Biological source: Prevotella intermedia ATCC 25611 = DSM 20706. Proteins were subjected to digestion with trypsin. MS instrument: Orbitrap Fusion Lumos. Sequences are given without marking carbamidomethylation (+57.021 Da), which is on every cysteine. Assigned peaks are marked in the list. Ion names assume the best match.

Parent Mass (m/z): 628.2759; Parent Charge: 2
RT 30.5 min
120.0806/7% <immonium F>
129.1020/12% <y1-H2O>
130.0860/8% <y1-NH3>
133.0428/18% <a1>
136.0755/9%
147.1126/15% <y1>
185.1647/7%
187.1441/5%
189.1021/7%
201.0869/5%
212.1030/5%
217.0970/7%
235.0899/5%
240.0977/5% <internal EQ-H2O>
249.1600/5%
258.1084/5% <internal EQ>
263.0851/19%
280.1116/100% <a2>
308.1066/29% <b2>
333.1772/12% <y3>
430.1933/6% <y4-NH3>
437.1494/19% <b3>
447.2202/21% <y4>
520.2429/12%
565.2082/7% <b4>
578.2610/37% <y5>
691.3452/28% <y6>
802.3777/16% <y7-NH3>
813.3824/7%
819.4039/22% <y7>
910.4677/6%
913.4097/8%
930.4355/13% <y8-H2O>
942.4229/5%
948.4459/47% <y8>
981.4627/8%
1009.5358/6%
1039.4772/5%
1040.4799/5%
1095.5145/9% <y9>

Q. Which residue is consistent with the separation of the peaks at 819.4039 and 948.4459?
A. They sit 129.0420 apart, and that matches glutamate (E) (residue mass 129.0426).

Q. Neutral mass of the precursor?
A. It is 1254.537 Da, since (m/z − 1.00728) × 2 gives that value.

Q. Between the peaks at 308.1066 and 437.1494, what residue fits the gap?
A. The peaks are 129.0428 apart, matching glutamate (E) with residue mass 129.0426.

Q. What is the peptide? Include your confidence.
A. CFEQIMNGEK, probability 99%

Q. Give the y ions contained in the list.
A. y1, y3, y4, y5, y6, y7, y8 and y9.

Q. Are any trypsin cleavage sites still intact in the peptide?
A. None were missed.

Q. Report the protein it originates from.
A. Biosynthetic peptidoglycan transglycosylase (mtgA, A0AAD1BK88), residues 46 to 55.